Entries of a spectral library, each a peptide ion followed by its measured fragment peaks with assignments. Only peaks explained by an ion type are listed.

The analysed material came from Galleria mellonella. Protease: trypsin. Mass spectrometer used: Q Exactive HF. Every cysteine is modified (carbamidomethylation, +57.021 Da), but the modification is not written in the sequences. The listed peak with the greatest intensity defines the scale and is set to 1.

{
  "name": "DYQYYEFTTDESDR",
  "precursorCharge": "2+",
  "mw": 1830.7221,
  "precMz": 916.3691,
  "peakList": {"1262.521": [1.00, "y10"], "251.103": [0.85, "a2"], "970.414": [0.79, "y8"], "1099.456": [0.78, "y9"], "1425.585": [0.74, "y11"], "407.157": [0.65, "b3"], "823.344": [0.51, "y7"], "279.098": [0.38, "b2"], "506.221": [0.37, "y4"], "722.295": [0.27, "y6"], "570.219": [0.24, "b4"], "292.130": [0.17, "int. YQ"], "377.179": [0.14, "y3"], "621.249": [0.14, "y5"], "1081.450": [0.14, "y9-H2O"], "768.823": [0.09, "y12-H2O 2+ 13C"], "264.134": [0.09, "int. YQ-CO"], "768.322": [0.08, "y12-H2O 2+"], "389.147": [0.07, "b3-H2O"], "1554.644": [0.06, "y12 13C"], "1553.644": [0.06, "y12"], "327.133": [0.05, "int. YY"], "455.192": [0.05, "int. YQY"], "1407.572": [0.05, "y11-H2O"], "553.197": [0.05, "b4-NH3"], "1245.517": [0.05, "y10-H2O 13C"], "299.139": [0.04, "int. YY-CO"], "952.409": [0.04, "y8-H2O"], "1244.511": [0.04, "y10-H2O"]}
}
Assignment confidence: firm, 99%